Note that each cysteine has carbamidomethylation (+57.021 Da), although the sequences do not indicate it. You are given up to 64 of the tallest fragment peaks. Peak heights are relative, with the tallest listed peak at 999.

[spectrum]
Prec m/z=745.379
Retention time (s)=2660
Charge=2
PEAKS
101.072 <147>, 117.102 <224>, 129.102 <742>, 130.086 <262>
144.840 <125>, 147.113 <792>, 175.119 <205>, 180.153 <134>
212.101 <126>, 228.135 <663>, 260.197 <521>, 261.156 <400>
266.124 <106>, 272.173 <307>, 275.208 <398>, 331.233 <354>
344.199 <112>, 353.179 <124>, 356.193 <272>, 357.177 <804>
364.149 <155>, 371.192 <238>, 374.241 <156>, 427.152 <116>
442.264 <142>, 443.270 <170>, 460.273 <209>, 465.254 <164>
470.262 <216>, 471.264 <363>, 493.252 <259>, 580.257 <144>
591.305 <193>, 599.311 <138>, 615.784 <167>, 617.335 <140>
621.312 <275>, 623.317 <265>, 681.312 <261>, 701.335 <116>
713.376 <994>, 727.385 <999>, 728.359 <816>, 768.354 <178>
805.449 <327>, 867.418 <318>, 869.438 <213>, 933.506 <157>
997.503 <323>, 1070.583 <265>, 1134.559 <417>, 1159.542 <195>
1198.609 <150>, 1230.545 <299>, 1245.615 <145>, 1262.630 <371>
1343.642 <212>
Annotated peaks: [(713.376, "prec-CH4SO²⁺"), (147.113, "y1"), (129.102, "y1-H2O"), (228.135, "b2"), (260.197, "y2"), (1134.559, "y9"), (1262.630, "y10"), (331.233, "y3"), (805.449, "y7-CH4SO"), (997.503, "y8"), (867.418, "b7"), (1230.545, "b10"), (621.312, "b5"), (356.193, "b3"), (130.086, "y1-NH3"), (493.252, "b4"), (869.438, "y7"), (1343.642, "b11"), (460.273, "y4"), (1159.542, "b9"), (768.354, "b6"), (615.784, "b10²⁺"), (465.254, "a4"), (933.506, "y8-CH4SO"), (364.149, "internal YEA"), (101.072, "Q immonium"), (1245.615, "y10-NH3"), (580.257, "b9²⁺"), (442.264, "y4-H2O")]
Candidates:
  VQQHQM(ox)VYEALK: 0.99
Modifications: oxidation on M6
Chemical formula: C65H104N18O20S
Matched intensity: 55%
Bond coverage: 10 of 11
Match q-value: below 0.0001
Precursor neutral mass: 1488.743 Da

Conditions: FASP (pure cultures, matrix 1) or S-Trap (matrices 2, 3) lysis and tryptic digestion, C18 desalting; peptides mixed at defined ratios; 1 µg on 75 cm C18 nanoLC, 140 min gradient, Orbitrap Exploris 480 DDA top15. Protein cleavage by trypsin. Recorded with HCD fragmentation (instrument: Orbitrap Exploris 480).